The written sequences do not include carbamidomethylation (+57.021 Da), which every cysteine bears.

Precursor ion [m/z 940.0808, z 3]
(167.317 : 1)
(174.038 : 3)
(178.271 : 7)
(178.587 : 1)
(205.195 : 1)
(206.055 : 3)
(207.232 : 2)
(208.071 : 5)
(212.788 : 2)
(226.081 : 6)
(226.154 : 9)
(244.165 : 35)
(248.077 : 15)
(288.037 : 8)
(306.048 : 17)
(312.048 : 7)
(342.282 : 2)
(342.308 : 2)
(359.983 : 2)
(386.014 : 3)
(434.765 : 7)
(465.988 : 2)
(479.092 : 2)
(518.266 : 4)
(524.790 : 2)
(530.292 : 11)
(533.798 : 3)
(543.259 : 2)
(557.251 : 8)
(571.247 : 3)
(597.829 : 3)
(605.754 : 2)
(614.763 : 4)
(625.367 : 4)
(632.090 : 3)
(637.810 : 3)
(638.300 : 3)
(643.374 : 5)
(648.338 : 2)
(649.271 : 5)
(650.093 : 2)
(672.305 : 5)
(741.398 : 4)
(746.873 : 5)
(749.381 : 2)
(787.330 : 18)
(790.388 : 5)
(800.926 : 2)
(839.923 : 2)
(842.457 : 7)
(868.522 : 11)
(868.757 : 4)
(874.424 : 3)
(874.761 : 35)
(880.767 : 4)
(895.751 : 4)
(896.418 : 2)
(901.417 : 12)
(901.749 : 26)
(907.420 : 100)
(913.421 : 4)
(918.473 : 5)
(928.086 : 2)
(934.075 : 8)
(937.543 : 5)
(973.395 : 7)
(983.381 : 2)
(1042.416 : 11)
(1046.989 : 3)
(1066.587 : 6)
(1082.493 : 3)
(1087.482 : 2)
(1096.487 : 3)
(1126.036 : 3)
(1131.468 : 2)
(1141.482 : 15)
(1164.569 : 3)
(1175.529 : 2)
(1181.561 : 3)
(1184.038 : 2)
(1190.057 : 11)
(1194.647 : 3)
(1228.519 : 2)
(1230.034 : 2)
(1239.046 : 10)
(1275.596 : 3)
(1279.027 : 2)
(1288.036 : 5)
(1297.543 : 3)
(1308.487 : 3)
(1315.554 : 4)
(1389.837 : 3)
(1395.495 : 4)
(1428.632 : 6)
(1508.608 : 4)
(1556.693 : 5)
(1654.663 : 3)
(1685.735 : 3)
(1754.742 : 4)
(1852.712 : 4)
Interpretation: RANSNEDGES(+79.97)VSSIQES(+79.97)PKISAQPK
Certainty: 99%
Molecular formula: C108H182N34O50P2
Share of listed intensity explained: 54%
Cleavages seen: 13 of 24
Residues whose order the peaks leave open: R1-N5, G8-E9, S13-Q15, P18-K19, S21-Q23, P24-K25
Peak labels: 244.165 = y2+, 530.292 = y5+, 643.374 = y6+, 868.522 = y8+, 434.765 = y8++, 518.266 = y9++, 1164.569 = y10+, 746.873 = y13++, 790.388 = y14++, 839.923 = y15++, 543.259 = b5+, 672.305 = b6+, 787.330 = b7+, 973.395 = b9+, 1654.663 = b15+, 1288.036 = b23++, 226.154 = y2-H2O+, 625.367 = y6-H2O+, 937.543 = y9-H3PO4+, 1066.587 = y10-H3PO4+, 533.798 = y10-H3PO4++, 1194.647 = y11-H3PO4+, 1275.596 = y11-NH3+, 597.829 = y11-H3PO4++, 637.810 = y11-H2O++, 638.300 = y11-NH3++, 741.398 = y14-H3PO4++, 874.424 = y16-H3PO4++, 1042.416 = b10-H3PO4+, 1141.482 = b11-H3PO4+, 571.247 = b11-H3PO4++, 1228.519 = b12-H3PO4+, 1308.487 = b12-H2O+, 614.763 = b12-H3PO4++, 1315.554 = b13-H3PO4+, 1428.632 = b14-H3PO4+, 1508.608 = b14-H2O+, 1556.693 = b15-H3PO4+, 1685.735 = b16-H3PO4+, 1279.027 = b23-H2O++, 907.420 = p-H3PO4+++, 934.075 = p-H2O+++

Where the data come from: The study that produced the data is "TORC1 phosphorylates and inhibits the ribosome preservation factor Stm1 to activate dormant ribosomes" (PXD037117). The study's record names Saccharomyces cerevisiae and Homo sapiens. Experimental condition: extract: phosphopeptides (Fe(III)-IMAC enrichment). Instrument of acquisition: Orbitrap Fusion Lumos.